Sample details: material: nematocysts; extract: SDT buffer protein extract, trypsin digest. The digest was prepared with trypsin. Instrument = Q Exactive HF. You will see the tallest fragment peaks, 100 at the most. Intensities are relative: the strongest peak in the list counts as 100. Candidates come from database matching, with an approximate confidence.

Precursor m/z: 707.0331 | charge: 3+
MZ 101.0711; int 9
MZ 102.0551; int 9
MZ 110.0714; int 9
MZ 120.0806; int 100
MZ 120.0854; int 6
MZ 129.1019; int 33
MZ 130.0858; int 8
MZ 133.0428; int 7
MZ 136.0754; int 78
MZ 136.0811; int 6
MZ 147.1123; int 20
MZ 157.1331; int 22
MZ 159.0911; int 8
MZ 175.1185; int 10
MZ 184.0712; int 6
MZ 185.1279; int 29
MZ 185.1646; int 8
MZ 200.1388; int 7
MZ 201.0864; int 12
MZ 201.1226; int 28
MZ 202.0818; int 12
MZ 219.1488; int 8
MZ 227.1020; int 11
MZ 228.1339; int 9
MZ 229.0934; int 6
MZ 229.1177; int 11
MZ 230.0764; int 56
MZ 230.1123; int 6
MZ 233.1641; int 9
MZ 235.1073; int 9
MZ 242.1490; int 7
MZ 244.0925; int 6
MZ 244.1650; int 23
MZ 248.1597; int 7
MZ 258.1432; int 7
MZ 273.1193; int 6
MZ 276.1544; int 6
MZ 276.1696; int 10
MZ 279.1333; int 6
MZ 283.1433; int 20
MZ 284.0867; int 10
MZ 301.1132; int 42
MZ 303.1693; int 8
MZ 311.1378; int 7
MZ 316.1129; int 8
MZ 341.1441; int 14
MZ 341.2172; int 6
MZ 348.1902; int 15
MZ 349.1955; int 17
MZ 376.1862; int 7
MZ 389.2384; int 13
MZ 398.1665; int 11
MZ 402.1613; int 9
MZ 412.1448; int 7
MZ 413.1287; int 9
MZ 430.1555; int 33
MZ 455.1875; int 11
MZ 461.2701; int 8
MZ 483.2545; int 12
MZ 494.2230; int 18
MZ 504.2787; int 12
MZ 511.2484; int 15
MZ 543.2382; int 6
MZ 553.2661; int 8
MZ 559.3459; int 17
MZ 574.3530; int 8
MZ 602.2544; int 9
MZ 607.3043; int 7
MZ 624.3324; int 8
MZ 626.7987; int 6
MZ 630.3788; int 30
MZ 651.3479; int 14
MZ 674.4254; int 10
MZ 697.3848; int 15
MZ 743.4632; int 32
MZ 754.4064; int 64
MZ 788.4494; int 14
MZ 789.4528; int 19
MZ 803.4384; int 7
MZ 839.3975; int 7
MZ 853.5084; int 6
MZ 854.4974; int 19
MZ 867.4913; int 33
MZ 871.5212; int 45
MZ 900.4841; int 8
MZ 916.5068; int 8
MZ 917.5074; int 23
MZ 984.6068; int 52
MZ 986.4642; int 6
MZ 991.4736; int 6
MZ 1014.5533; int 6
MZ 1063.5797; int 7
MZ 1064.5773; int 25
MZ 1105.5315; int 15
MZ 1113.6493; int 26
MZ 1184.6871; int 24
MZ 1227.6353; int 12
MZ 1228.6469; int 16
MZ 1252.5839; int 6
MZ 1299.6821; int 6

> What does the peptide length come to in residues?
A total of 18 residues.

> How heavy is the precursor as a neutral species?
2118.077 Da, which is the difference m/z − 1.00728 multiplied by 3.

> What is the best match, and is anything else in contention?
FKVEFPENNFIGPENIPK [99%]

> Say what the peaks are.
102.0551 → imm E
120.0806 → imm F
129.1019 → y1-18
130.0858 → y1-17
147.1123 → y1
244.1650 → y2
276.1696 → b2
341.1441 → PEN internal
349.1955 → y6^2
376.1862 → VEF internal
398.1665 → GPEN internal
455.1875 → PENN internal
504.2787 → b4
553.2661 → b9^2
602.2544 → PENNF internal
626.7987 → b10^2
651.3479 → b5
697.3848 → y6
754.4064 → y7
867.4913 → y8
991.4736 → b8
1014.5533 → y9
1105.5315 → b9
1252.5839 → b10

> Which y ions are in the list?
y1, y2, y6, y7, y8 and y9.

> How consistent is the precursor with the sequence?
We calculate m/z 707.0335, so the error is -0.5 ppm.

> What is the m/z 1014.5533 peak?
The identity of the m/z 1014.5533 peak is y9: the last 9 residues (FIGPENIPK), charge 1+.

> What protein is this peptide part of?
DnaJ homolog subfamily A member 2-like (LOC116301870, A0A6P8IJI2, Actinia tenebrosa), residues 331 to 348.